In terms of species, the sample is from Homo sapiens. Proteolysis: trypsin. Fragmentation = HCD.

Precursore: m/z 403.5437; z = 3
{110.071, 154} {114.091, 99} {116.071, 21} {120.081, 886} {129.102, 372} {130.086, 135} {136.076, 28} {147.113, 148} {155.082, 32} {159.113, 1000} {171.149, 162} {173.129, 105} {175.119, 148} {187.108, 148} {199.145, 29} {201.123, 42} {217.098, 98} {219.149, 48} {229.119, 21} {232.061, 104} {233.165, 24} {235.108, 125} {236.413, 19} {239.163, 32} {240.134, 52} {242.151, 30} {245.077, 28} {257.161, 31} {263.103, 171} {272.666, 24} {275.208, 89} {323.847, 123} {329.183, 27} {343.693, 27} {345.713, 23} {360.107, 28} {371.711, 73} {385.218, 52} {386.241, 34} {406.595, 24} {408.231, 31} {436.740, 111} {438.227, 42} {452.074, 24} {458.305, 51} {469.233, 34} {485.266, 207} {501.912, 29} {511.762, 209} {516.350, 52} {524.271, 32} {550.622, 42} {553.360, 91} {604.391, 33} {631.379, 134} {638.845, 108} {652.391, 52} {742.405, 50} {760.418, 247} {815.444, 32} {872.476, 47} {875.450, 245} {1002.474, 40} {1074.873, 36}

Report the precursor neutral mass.
1207.609 Da. Working: subtract the proton mass 1.00728 from the m/z, then multiply by 3.

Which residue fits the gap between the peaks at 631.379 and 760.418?
The interval measures 129.039 and matches glutamate (E), residue mass 129.043.

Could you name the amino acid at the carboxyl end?
K, that is, lysine.

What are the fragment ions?
120.081	Imm-F
129.102	y1-H2O
130.086	y1-NH3
147.113	y1
159.113	a2
187.108	b2
201.123	internal DL-CO
229.119	internal DL
235.108	internal FD-CO
242.151	internal LQ
245.077	internal DE
257.161	internal QK
263.103	internal FD
275.208	y2
371.711	y6-H2O++
386.241	y3-NH3
438.227	y7++
511.762	y8++
516.350	y4
631.379	y5
742.405	y6-H2O
760.418	y6
875.450	y7

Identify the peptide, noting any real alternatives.
SVFDEDLQKK, 0.99